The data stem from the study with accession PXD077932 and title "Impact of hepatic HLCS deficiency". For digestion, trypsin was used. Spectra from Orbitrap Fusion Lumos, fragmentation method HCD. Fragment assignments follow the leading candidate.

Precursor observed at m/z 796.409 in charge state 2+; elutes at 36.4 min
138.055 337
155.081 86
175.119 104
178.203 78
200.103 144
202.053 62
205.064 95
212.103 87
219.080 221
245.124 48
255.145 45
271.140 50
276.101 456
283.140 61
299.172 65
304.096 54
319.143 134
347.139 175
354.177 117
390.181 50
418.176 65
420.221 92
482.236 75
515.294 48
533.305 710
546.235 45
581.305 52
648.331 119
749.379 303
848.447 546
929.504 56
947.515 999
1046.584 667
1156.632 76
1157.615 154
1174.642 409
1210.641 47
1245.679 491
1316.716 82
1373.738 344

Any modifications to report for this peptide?
Yes. On the peptide: oxidation on M2.

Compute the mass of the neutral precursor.
Neutral mass: 1590.803 Da; formula: (m/z − 1.00728) × 2.

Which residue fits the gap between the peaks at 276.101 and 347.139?
The match is alanine (A): gap 71.038, residue mass 71.037.

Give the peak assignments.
{"175.119": "y1 +R", "420.221": "y4 +SAS", "533.305": "y5 +L", "648.331": "y6 +D", "749.379": "y7 +T", "848.447": "y8 +V", "947.515": "y9 +V", "1046.584": "y10 +V", "1174.642": "y11 +Q", "1245.679": "y12 +A", "1316.716": "y13 +A", "1373.738": "y14 +G", "219.080": "b2 +AM[+15.9949]", "276.101": "b3 +G", "347.139": "b4 +A", "418.176": "b5 +A", "546.235": "b6 +Q", "245.124": "y2-NH3", "515.294": "y5-H2O", "929.504": "y9-H2O", "1156.632": "y11-H2O", "1157.615": "y11-NH3", "155.081": "b2-CH4SO", "212.103": "b3-CH4SO", "283.140": "b4-CH4SO", "354.177": "b5-CH4SO", "482.236": "b6-CH4SO", "581.305": "b7-CH4SO", "319.143": "a4", "390.181": "a5", "200.103": "internal AQ", "205.064": "internal M[+15.9949]G", "271.140": "internal AAQ", "299.172": "internal AQV"}

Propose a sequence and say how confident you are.
AM[+15.9949]GAAQVVVTDLSASR, 99%

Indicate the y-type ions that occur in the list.
y1, y4, y5, y6, y7, y8, y9, y10, y11, y12, y13 and y14.

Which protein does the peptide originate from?
Sorbitol dehydrogenase (Sord, Q64442), residues 194 to 209.

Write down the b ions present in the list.
b2, b3, b4, b5 and b6.

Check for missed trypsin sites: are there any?
Zero missed sites.